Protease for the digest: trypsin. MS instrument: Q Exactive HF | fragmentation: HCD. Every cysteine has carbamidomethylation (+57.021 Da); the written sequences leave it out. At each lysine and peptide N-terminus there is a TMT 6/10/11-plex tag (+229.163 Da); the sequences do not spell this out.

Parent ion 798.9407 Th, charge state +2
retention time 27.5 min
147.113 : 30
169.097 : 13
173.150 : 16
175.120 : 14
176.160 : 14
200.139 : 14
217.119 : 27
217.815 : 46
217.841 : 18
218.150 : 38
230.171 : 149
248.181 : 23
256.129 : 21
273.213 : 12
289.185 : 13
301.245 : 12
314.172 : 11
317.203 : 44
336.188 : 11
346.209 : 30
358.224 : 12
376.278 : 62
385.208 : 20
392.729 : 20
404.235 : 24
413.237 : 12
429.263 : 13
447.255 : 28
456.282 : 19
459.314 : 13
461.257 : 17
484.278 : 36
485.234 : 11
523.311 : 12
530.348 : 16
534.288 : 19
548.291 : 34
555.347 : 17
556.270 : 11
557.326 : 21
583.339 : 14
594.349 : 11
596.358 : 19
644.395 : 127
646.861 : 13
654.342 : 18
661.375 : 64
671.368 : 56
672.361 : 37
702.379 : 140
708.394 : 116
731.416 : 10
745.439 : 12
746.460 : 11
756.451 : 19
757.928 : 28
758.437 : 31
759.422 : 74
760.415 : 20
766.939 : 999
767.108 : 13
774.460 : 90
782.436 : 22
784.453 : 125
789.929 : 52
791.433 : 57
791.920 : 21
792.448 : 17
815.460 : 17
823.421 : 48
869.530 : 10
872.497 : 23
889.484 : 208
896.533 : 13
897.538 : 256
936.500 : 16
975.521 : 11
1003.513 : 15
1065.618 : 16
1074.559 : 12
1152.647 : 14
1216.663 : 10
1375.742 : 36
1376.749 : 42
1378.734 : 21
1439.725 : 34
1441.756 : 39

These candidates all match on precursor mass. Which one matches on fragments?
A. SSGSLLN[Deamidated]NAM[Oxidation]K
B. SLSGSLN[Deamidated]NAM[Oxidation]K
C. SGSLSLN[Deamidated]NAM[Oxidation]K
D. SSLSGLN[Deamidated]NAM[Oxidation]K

A. Series b and y, matched ions: 15 for A, 12 for B, 13 for C and 13 for D.

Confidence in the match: 99%
Ions assigned:
cleaved tag: 230.171
b1+: 317.203
y1+: 376.278
b2+: 404.235
y2-CH4SO+: 459.314
b3+: 461.257
y2+: 523.311
y3-CH4SO+: 530.348
b4+: 548.291
y3+: 594.349
y4-CH4SO+: 644.395
b5+: 661.375
y4+: 708.394
a6+: 746.460
b6-H2O+: 756.451
y5-CH4SO+: 759.422
parent-CH4SO++: 766.939
b6+: 774.460
parent-H2O++: 789.929
y5+: 823.421
b7+: 889.484
y6+: 936.500
b8+: 1003.513
b9+: 1074.559